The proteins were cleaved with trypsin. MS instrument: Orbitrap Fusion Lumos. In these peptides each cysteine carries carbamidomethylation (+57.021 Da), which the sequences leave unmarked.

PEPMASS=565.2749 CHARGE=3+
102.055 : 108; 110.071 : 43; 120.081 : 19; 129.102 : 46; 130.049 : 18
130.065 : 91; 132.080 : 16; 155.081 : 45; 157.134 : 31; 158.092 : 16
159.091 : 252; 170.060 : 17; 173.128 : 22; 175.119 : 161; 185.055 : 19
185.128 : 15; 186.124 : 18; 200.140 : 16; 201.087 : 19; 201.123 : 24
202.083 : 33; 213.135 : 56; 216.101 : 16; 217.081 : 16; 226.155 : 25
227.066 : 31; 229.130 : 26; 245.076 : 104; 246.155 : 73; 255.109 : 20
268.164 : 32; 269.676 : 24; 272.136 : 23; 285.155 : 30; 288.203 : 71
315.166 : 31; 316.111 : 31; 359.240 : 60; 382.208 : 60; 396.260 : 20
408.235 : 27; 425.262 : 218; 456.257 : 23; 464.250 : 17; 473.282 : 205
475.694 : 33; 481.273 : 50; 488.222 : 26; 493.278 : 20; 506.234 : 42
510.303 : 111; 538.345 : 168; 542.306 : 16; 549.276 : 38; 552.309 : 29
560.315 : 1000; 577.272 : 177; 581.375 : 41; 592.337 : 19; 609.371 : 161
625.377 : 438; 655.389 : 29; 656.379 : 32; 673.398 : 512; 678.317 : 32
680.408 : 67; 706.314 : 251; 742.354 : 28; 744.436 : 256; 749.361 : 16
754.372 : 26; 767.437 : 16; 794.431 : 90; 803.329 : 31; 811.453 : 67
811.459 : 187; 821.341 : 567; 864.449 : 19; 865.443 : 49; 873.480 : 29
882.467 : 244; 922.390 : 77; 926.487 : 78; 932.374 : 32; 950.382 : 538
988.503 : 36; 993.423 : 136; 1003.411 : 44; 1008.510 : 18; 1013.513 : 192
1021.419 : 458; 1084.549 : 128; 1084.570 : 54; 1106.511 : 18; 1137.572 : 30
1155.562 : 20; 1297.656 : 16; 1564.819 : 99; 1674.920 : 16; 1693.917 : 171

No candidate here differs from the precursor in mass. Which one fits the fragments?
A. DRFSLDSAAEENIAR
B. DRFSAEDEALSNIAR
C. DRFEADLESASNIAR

Choose B, DRFSAEDEALSNIAR. Counting the matched b and y ions gives 6 for A, 17 for B and 6 for C.

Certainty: 99%
Peaks accounted for: 560.315 = y5, 821.341 = b7, 950.382 = b8, 673.398 = y6, 1021.419 = b9, 744.436 = y7, 706.314 = b6, 473.282 = y4, 577.272 = b5, 175.119 = y1, 993.423 = a9, 102.055 = immonium E, 245.076 = internal ED, 922.390 = a8, 246.155 = y2, 359.240 = y3, 1003.411 = b9-18, 506.234 = b4, 549.276 = a5, 988.503 = y9, 475.694 = b8^2, 202.083 = internal SN, 932.374 = b8-18, 678.317 = a6, 227.066 = internal ED-18, 315.166 = internal LSN, 157.134 = internal AL-28, 316.111 = internal AED, 803.329 = b7-18, 873.480 = y8, 655.389 = y6-18, 488.222 = b4-18, 229.130 = y2-17, 201.123 = internal LS, 272.136 = b2, 456.257 = y4-17, 173.128 = internal LS-28, 255.109 = b2-17, 201.087 = internal AE, 120.081 = immonium F, 217.081 = internal ED-28, 158.092 = y1-17, 542.306 = y5-18, 185.128 = internal AL